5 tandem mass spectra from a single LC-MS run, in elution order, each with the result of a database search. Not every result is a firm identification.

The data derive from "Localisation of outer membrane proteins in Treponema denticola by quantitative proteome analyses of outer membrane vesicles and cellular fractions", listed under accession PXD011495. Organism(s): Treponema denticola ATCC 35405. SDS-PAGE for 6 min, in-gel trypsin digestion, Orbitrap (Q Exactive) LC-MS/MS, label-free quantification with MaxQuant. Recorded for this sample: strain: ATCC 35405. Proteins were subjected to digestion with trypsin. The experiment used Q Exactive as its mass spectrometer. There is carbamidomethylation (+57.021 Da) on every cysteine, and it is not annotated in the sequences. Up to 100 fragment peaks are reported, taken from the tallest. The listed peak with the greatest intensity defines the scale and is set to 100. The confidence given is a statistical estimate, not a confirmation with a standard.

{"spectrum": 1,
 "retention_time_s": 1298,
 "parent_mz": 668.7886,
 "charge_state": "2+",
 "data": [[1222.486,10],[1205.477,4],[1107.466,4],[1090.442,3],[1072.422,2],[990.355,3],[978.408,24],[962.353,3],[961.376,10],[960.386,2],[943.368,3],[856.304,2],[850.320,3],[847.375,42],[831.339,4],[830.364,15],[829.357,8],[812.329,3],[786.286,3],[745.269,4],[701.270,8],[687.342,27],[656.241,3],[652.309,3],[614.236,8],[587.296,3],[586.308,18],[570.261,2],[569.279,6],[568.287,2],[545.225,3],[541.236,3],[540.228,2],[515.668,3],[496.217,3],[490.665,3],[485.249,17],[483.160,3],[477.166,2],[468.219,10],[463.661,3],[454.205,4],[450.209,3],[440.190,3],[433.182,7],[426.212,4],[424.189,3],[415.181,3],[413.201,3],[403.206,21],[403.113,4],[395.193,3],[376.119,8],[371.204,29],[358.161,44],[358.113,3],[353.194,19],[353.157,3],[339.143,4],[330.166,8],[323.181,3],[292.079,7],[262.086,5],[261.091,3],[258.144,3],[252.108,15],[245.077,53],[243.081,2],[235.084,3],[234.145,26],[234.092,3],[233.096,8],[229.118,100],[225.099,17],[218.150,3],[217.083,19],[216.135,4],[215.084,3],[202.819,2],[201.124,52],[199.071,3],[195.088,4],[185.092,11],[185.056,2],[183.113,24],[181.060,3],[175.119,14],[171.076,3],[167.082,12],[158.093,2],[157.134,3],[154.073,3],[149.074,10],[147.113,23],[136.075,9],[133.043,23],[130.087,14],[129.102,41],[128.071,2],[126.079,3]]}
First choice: IDEMCTTNHSK with an M+1 precursor
Chance of being right: 99%
Intensity explained: 70%
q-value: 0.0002
Source protein: DUF4954 domain-containing protein (TDE_0846, Q73PF3)
Measured neutral mass: 1335.563 Da (M+1 peak)
Identified fragments: y1 at 147.11, y2 at 234.15, y3 at 371.20, y4 at 485.25, y6 at 687.34, y7 at 847.38, y7²⁺ at 424.19, y8 at 978.41, y9 at 1107.47, y10 at 1222.49, b2 at 229.12, b3 at 358.16, y1-H2O at 129.10, y1-NH3 at 130.09, y2-H2O at 216.14, y3-H2O at 353.19, y4-NH3 at 468.22, y5-H2O at 568.29, y7-H2O at 829.36, y7-H2O²⁺ at 415.18, y9-H2O²⁺ at 545.23, a2 at 201.12, a3 at 330.17, internal DE-CO at 217.08, internal HS at 225.10, internal EM-CO at 233.10, internal CT-CO at 234.09, internal EM-H2O at 243.08, internal DE at 245.08, internal NH at 252.11, internal EM at 261.09, internal CT at 262.09, internal MC at 292.08, internal NHS at 339.14, internal TNH at 353.16, internal DEM at 376.12, internal TNHS at 440.19, internal TTNH at 454.21, immonium C(cam) at 133.04, y7-H2O 13C at 830.36

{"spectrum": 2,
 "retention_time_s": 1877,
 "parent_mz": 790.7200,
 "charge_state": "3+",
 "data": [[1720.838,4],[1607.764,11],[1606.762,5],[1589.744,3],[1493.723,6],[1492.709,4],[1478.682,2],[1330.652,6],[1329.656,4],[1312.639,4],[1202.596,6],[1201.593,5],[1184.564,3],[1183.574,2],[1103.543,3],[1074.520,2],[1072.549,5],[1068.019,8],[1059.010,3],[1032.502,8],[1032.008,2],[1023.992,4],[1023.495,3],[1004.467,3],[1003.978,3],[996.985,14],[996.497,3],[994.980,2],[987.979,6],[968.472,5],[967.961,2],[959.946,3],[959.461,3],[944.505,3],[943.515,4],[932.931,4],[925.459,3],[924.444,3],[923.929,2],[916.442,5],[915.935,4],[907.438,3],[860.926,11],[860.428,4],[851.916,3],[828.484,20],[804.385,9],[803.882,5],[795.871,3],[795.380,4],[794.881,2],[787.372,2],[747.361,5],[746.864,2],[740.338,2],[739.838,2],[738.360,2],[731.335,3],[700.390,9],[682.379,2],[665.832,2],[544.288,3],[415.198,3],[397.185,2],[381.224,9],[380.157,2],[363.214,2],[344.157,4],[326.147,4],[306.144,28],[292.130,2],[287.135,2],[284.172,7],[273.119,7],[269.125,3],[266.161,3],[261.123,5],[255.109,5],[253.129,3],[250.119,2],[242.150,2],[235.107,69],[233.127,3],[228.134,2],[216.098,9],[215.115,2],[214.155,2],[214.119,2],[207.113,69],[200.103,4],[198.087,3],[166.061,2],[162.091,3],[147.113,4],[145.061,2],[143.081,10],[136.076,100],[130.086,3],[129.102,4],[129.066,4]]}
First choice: YAAAGSQINYQEEDKRYPHK with an M+2 precursor
Chance of being right: 70%
Could also be: YAAAGSQ[Deamidated]INYQEEDKRYPHK with an M+1 precursor 25%
A deamidated peptide is hard to tell from a heavier isotope of the unmodified one.
Source protein: VWFA domain-containing protein (TDE_2694, Q73J82)
Measured neutral mass: 2369.138 Da (M+2 peak)
Identified fragments under the best match: y1 at 147.11, y2 at 284.17, y3 at 381.22, y4 at 544.29, y5 at 700.39, y6 at 828.48, y7 at 943.52, y8 at 1072.55, y9 at 1201.59, y10 at 1329.66, y11 at 1492.71, y11²⁺ at 746.86, y12 at 1606.76, y12²⁺ at 803.88, y13²⁺ at 860.43, y14²⁺ at 924.44, y15²⁺ at 967.96, y16²⁺ at 996.50, y17²⁺ at 1032.01, b2 at 235.11, b3 at 306.14, y1-H2O at 129.10, y1-NH3 at 130.09, y2-H2O at 266.16, y3-H2O at 363.21, y9-H2O at 1183.57, y9-NH3 at 1184.56, y10-NH3 at 1312.64, y11-NH3²⁺ at 738.36, y12-NH3 at 1589.74, y12-H2O²⁺ at 794.88, y12-NH3²⁺ at 795.38, y13-NH3²⁺ at 851.92, y14-NH3²⁺ at 915.94, y15-NH3²⁺ at 959.46, y16-NH3²⁺ at 987.98, y17-NH3²⁺ at 1023.50, y18-NH3²⁺ at 1059.01, a2 at 207.11, internal AG at 129.07, internal AA at 143.08, internal GS at 145.06, internal SQ-H2O at 198.09, internal AAG at 200.10, internal AAA at 214.12, internal QI-CO at 214.16, internal SQ at 216.10, internal IN at 228.13, internal YP-CO at 233.13, internal QI at 242.15, internal GSQ-H2O at 255.11, internal YP at 261.12, internal GSQ at 273.12, internal AAGS at 287.14, internal YQ at 292.13, internal AGSQ at 344.16, immonium Y at 136.08, y11²⁺ 13C at 747.36, y12²⁺ 13C at 804.39, y13²⁺ 13C at 860.93, y14-NH3²⁺ 13C at 916.44, y15²⁺ 13C at 968.47, y17-NH3²⁺ 13C at 1023.99, y17²⁺ 13C at 1032.50, y9 13C at 1202.60, y10 13C at 1330.65, y11 13C at 1493.72, y12 13C at 1607.76

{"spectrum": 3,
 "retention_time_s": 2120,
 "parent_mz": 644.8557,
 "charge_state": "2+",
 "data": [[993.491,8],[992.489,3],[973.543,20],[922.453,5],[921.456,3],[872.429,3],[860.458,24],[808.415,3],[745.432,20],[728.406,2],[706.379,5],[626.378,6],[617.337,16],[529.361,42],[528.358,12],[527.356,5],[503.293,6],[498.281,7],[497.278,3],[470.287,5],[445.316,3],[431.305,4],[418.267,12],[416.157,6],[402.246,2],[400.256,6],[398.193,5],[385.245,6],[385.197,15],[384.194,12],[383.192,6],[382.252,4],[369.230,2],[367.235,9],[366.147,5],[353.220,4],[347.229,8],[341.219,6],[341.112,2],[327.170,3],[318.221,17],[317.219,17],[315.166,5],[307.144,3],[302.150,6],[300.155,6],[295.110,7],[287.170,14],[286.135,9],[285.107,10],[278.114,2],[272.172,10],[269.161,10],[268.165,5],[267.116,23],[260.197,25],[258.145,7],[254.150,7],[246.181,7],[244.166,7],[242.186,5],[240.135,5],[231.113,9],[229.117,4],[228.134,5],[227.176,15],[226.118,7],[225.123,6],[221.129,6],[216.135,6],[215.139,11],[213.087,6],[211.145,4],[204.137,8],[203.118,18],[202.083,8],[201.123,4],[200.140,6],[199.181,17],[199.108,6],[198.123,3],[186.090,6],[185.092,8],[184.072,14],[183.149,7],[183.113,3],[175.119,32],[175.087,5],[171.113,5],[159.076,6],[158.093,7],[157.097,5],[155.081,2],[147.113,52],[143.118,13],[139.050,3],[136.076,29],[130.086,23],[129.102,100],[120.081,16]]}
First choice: GSGILDKNTGGIR with an M+1 precursor
Chance of being right: 99%
Intensity explained: 17%
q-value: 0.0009
Source protein: YD repeat protein (TDE_1558, Q73MF0)
Measured neutral mass: 1287.697 Da (M+1 peak)
Identified fragments: y1 at 175.12, y4 at 402.25, y5 at 503.29, y6 at 617.34, y7 at 745.43, y8 at 860.46, y9 at 973.54, b3 at 202.08, b4 at 315.17, y1-NH3 at 158.09, y7-NH3 at 728.41, b3-H2O at 184.07, a4 at 287.17

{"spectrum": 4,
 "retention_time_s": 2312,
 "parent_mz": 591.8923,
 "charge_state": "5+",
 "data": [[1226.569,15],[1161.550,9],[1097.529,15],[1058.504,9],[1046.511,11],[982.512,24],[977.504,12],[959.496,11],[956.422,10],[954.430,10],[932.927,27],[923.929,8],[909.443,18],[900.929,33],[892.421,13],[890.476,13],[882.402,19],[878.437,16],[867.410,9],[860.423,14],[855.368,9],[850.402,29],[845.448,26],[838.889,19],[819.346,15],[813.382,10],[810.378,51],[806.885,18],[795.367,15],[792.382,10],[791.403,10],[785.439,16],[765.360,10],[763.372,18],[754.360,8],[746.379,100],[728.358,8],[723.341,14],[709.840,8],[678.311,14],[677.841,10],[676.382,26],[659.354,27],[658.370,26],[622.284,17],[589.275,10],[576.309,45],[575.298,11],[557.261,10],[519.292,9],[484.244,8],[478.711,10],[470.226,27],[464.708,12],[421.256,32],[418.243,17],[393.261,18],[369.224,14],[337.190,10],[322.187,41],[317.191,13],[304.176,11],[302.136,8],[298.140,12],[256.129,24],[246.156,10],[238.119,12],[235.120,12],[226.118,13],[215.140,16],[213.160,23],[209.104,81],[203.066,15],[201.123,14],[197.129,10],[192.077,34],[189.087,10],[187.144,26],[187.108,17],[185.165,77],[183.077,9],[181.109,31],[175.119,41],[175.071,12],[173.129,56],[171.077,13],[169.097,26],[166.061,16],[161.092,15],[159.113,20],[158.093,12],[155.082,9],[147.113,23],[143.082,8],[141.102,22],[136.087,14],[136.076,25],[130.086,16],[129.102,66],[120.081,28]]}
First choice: VLAHPASVDSITSSGNKEDHVSM[Oxidation]GTTAAR with an M+1 precursor
Chance of being right: 99%
Intensity explained: 51%
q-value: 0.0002
Source protein: Histidine ammonia-lyase (hutH, Q73Q56)
Measured neutral mass: 2954.425 Da (M+1 peak)
Identified fragments: y1 at 175.12, y2 at 246.16, y3 at 317.19, y4 at 418.24, y5 at 519.29, y6 at 576.31, y7 at 723.34, y8 at 810.38, y9 at 909.44, y10 at 1046.51, y11 at 1161.55, y13²⁺ at 709.84, y15²⁺ at 795.37, y16²⁺ at 838.89, y17²⁺ at 882.40, y18²⁺ at 932.93, y18³⁺ at 622.28, b2 at 213.16, b4 at 421.26, b7 at 676.38, b9 at 890.48, b10 at 977.50, y1-NH3 at 158.09, y8-CH4SO at 746.38, y8-H2O at 792.38, y9-CH4SO at 845.45, y9-NH3 at 892.42, y10-CH4SO at 982.51, y11-CH4SO at 1097.53, y13-CH4SO²⁺ at 677.84, y15-CH4SO²⁺ at 763.37, y16-CH4SO²⁺ at 806.89, y17-CH4SO²⁺ at 850.40, y18-CH4SO²⁺ at 900.93, y18-H2O²⁺ at 923.93, b7-H2O at 658.37, b10-H2O at 959.50, a2 at 185.17, a4 at 393.26, internal PAS-H2O at 238.12, internal PAS at 256.13, internal SVD at 302.14, internal LAH at 322.19, internal PASVD at 470.23, internal PASVDS at 557.26

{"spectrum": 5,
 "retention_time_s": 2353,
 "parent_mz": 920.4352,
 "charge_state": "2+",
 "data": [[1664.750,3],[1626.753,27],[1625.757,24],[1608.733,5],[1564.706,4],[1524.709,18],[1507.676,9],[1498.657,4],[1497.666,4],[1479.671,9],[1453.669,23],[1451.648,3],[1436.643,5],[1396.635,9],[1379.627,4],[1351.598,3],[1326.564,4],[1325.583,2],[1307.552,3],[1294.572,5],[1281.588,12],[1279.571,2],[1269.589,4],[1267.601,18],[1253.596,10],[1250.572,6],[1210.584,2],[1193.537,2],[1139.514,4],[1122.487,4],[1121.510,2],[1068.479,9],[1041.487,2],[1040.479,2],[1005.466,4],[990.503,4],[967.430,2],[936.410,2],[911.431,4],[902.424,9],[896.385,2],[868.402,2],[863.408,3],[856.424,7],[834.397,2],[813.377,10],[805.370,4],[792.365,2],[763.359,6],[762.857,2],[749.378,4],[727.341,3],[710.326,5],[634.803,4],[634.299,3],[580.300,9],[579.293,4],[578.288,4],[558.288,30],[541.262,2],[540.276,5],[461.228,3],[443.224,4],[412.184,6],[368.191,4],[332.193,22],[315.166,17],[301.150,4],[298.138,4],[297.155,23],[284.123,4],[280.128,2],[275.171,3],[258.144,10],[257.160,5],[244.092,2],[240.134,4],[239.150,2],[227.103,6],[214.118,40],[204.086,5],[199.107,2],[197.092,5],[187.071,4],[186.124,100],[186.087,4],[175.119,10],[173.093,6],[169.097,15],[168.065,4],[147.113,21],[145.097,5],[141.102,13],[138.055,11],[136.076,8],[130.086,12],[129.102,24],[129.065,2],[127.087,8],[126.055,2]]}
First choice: NVTAGEGGYRFEPEGQK with an M+1 precursor
Chance of being right: 99%
Intensity explained: 74%
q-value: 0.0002
Source protein: YD repeat protein (TDE_1558, Q73MF0)
Measured neutral mass: 1838.856 Da (M+1 peak)
Identified fragments: y1 at 147.11, y2 at 275.17, y3 at 332.19, y4 at 461.23, y5 at 558.29, y7 at 834.40, y8 at 990.50, y10 at 1210.58, y11 at 1267.60, y11²⁺ at 634.30, y12 at 1396.64, y13 at 1453.67, y13²⁺ at 727.34, y14 at 1524.71, y14²⁺ at 762.86, y15 at 1625.76, y15²⁺ at 813.38, b2 at 214.12, b3 at 315.17, b5 at 443.22, b10 at 1005.47, b12 at 1281.59, b14 at 1507.68, b15 at 1564.71, y1-H2O at 129.10, y1-NH3 at 130.09, y2-H2O at 257.16, y2-NH3 at 258.14, y5-H2O at 540.28, y5-NH3 at 541.26, y11-NH3 at 1250.57, y12-NH3 at 1379.63, y13-NH3 at 1436.64, y15-NH3 at 1608.73, b2-NH3 at 197.09, b3-H2O at 297.16, b3-NH3 at 298.14, b4-H2O at 368.19, a2 at 186.12, a12 at 1253.60, p-NH3²⁺ at 911.43, internal AG at 129.07, internal TA-CO at 145.10, internal TA at 173.09, internal GQ at 186.09, internal GE at 187.07, internal EP-CO at 199.11, internal EP at 227.10, internal GEG at 244.09, internal PEG at 284.12, internal PEGQ at 412.18, immonium Y at 136.08, y11²⁺ 13C at 634.80, y14²⁺ 13C at 763.36, y15 13C at 1626.75